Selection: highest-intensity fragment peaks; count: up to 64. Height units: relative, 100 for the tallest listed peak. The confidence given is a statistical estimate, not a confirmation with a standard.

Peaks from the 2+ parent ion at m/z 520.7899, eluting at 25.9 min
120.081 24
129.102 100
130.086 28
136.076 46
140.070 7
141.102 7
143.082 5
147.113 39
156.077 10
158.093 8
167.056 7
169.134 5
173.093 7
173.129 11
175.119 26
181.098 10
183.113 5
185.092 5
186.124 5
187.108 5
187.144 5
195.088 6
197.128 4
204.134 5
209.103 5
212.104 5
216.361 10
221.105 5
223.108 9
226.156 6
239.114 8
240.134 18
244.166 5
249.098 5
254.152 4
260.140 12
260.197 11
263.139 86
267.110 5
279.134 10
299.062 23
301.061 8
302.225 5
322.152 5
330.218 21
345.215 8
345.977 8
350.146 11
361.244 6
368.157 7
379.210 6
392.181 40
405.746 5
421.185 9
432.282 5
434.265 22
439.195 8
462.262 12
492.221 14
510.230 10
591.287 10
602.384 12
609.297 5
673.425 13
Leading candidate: ETHAAVATLK
Probability: 99%
Elemental formula: C45H77N13O15
Mass error: -0.9 ppm
Backbone bonds with an ion: 8 of 9
Measured neutral mass: 1039.565 Da
Order taken from the database: E1-T2
Ion assignments: y_1-H2O+ (129.10); y_1-NH3+ (130.09); y_1+ (147.11); y_2+ (260.20); b_3-H2O+ (350.15); y_3+ (361.24); b_3+ (368.16); internal HAAV (379.21); y_8++ (405.75); b_4-H2O+ (421.19); y_4+ (432.28); b_4+ (439.20); b_5-H2O+ (492.22); b_5+ (510.23); b_6-H2O+ (591.29); y_6+ (602.38); b_6+ (609.30); y_7+ (673.43)

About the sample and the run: Experimental condition: material: conidial surface peptides (trypsin shaving); medium: potato dextrose agar. The protease used was trypsin. Acquisition was done on Q Exactive HF.